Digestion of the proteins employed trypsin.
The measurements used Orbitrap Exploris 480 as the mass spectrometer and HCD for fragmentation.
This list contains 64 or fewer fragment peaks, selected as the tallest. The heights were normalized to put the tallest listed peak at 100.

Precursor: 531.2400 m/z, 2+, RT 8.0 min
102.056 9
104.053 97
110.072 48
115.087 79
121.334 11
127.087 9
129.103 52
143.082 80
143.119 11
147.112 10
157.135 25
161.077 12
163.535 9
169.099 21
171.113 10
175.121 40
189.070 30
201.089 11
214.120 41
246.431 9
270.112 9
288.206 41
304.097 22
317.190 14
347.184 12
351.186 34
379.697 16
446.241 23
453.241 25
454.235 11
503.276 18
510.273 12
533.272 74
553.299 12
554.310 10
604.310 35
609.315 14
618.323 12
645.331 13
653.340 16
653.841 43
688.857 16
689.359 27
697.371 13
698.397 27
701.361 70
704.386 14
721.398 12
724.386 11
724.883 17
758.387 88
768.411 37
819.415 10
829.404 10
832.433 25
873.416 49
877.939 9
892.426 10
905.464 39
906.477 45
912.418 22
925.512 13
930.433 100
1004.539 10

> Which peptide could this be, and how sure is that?
MGDGPASEAAR
Match probability: 99%

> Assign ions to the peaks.
imm. E (102.056), imm. M (104.053), internal-AA-CO (115.087), internal-AA (143.082), a2 (161.077), internal-PA (169.099), y1 (175.121), b2 (189.070), internal-EA (201.089), internal-DGP (270.112), b3 (304.097), y7++ (351.186), y8++ (379.697), y4 (446.241), y5 (533.272), y6 (604.310), y7 (701.361), y8 (758.387), y9 (873.416), y10-H2O (912.418), y10 (930.433)

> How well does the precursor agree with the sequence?
That is an error of +4.4 ppm, since the calculated m/z is 531.2377.

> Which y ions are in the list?
y1, y4, y5, y6, y7, y8, y9 and y10.

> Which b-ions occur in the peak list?
b2 and b3.